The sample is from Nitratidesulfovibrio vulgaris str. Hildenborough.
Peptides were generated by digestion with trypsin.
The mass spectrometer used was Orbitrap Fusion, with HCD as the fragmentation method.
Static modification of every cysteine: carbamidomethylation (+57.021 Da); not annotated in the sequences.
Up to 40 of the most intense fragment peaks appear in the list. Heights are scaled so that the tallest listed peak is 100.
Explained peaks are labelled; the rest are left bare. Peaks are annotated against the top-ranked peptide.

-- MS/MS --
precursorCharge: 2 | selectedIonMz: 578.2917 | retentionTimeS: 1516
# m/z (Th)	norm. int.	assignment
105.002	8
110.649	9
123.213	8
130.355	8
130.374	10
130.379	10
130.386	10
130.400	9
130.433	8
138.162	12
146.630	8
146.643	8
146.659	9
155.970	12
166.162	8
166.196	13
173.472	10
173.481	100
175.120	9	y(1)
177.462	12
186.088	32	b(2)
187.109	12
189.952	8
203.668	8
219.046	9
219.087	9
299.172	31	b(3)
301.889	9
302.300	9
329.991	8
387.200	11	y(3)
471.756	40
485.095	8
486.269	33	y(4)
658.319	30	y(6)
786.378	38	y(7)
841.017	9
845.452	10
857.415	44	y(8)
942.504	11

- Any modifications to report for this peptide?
  None to report.

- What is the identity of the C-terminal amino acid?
  It is arginine (R).

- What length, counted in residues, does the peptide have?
  11 residues in total.

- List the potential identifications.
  {"ANLAQGDVPDR": "99%"}

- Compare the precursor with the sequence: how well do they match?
  The error is +0.7 ppm, given a calculated m/z of 578.2913.

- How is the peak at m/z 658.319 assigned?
  The peak at m/z 658.319 is assigned to y(6), which represents the last 6 residues (GDVPDR), charge 1+.

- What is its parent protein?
  DUF2134 domain-containing protein (DVU_3344, Q725T0), residues 81 to 91.